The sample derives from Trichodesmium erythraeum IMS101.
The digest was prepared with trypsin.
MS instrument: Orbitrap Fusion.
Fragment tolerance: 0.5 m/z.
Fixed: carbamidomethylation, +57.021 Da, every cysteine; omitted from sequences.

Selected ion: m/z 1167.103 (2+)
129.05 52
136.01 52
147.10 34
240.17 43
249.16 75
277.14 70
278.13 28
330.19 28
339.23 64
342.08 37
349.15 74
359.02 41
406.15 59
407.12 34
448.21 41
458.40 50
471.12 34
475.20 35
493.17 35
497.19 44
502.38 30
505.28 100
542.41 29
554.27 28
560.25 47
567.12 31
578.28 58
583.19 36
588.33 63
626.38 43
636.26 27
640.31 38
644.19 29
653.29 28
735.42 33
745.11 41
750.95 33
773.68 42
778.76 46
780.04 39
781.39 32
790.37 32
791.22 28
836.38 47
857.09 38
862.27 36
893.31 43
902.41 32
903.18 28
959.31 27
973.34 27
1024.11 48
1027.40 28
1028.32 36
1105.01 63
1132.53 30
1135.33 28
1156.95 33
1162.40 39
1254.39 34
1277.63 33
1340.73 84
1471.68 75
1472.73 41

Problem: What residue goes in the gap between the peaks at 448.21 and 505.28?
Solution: Spacing 57.07 -> glycine (G), residue mass 57.02.

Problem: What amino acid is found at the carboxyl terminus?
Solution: Lysine (K)

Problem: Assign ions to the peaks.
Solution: 147.10 -> y1 +K, 349.15 -> y3 +SD, 448.21 -> y4 +V, 505.28 -> y5 +G, 781.39 -> y7 +YL, 1132.53 -> y10 +SYT, 277.14 -> b2 +YL, 406.15 -> b3 +E, 493.17 -> b4 +S, 735.42 -> b6 +IE, 129.05 -> y1-H2O, 1027.40 -> y9-H2O, 475.20 -> b4-H2O, 588.33 -> b5-H2O, 249.16 -> a2

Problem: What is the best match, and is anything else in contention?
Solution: YLESIEKPLQSYTYLGVSDK
Estimated probability: 0.99
Lower-ranked matches: none close

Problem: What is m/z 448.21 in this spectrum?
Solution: The peak at m/z 448.21 is y4: the last 4 residues (VSDK), charge 1+.

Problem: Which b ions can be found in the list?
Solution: b2, b3, b4 and b6.

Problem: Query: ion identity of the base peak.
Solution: The signal at m/z 505.28 corresponds to y5, namely the last 5 residues (GVSDK), charge 1+.

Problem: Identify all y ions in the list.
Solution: y1, y3, y4, y5, y7 and y10.